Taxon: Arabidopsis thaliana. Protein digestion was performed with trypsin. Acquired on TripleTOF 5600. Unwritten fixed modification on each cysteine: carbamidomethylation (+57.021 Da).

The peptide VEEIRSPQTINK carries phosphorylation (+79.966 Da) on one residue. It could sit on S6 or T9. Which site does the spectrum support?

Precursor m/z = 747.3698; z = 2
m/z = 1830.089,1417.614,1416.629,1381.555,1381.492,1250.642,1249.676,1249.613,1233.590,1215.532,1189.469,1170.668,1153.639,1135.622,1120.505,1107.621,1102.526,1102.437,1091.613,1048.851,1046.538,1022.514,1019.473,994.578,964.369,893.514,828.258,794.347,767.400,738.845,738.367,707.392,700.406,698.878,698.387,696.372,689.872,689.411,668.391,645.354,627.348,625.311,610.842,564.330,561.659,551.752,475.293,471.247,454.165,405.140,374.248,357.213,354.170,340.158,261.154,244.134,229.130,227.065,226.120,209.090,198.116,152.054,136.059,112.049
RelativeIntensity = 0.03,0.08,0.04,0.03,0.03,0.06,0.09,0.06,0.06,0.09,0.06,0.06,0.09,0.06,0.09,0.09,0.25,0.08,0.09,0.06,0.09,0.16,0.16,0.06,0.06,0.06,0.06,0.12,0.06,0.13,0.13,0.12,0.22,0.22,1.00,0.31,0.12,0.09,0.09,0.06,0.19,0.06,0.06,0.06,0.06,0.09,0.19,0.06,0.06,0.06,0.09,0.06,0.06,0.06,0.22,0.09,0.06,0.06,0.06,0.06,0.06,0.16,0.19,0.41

The site that agrees with y4 at 475.293, y6 at 700.406 and b8 at 1019.473 is S6 and not T9. With the modification at S6, the peptide reads VEEIRS[+79.9663]PQTINK.

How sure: confident, 99%
Peak labels: 226.120 [internal PQ]; 244.134 [y2-NH3]; 261.154 [y2]; 357.213 [y3-NH3]; 471.247 [b4]; 475.293 [y4]; 551.752 [b9-H2O(2+)]; 627.348 [b5]; 696.372 [b6-H3PO4]; 698.387 [precursor-H3PO4(2+)]; 700.406 [y6]; 738.367 [precursor-H2O(2+)]; 794.347 [b6]; 1019.473 [b8]; 1120.505 [b9]; 1135.622 [b10-H3PO4]; 1233.590 [b10]